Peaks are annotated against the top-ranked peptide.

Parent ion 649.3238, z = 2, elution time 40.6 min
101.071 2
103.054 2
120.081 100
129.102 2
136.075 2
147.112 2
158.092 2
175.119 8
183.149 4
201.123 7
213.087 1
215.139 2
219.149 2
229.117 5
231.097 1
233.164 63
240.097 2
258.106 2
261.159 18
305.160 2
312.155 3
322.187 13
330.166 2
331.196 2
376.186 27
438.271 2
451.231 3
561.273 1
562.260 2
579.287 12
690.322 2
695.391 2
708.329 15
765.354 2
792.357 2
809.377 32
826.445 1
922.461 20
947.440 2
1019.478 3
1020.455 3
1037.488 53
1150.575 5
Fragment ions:
m/z 120.081: imm F
m/z 233.164: a2
m/z 1037.488: y8
m/z 809.377: y6
m/z 376.186: b3
m/z 922.461: y7
m/z 261.159: b2
m/z 708.329: y5
m/z 322.187: y2
m/z 579.287: y4
m/z 175.119: y1
m/z 201.123: int LD-CO
m/z 1150.575: y9
m/z 229.117: int LD
m/z 1020.455: y8-NH3
m/z 451.231: y3
m/z 1019.478: y8-H2O
m/z 312.155: int DLT-H2O
m/z 258.106: int EQ
m/z 158.092: y1-NH3
m/z 305.160: y2-NH3
m/z 330.166: int DLT
m/z 562.260: y4-NH3
m/z 101.071: imm Q
m/z 215.139: int LT
m/z 690.322: y5-H2O
m/z 240.097: int EQ-H2O
m/z 792.357: y6-NH3
m/z 213.087: int TE-H2O
m/z 561.273: y4-H2O
m/z 231.097: int TE
First choice: FLDLTEQEFR
Assignment confidence: confident, 99%
PTMs: none | Molecular formula: C59H88N14O19 | Bonds covered: 9 of 9 | Measured neutral mass: 1296.633 Da

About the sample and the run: Sample from Homo sapiens. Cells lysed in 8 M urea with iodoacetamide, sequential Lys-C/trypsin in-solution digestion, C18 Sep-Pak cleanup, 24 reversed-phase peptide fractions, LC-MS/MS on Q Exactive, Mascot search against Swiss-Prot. Sample conditions: run type: fraction series; strain: HCCLM3; material: cells; health: hepatocellular carcinoma; method: Q Exactive, data-dependent LC-MS/MS. Fragmentation: HCD.